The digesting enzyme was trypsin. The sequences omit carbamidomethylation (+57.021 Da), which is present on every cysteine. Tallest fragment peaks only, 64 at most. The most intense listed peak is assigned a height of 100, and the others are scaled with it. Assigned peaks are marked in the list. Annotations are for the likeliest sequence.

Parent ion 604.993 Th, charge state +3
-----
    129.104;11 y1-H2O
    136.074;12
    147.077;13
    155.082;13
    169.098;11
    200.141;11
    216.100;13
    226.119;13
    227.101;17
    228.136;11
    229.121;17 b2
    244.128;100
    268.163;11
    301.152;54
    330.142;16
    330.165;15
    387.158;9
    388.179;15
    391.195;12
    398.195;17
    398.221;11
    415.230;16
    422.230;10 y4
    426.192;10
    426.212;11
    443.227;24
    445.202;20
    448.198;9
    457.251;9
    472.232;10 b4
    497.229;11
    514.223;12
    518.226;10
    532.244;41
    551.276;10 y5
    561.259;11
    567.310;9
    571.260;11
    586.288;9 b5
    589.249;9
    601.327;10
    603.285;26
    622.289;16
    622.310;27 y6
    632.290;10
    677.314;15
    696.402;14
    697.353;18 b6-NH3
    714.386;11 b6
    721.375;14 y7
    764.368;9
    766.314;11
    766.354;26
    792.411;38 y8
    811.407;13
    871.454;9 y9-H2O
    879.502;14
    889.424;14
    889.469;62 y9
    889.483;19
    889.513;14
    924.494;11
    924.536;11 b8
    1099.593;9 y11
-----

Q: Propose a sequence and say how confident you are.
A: LDKDNKPIPAVAESSTK
Reliability: 99%

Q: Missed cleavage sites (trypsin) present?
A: After K3; 1 in total.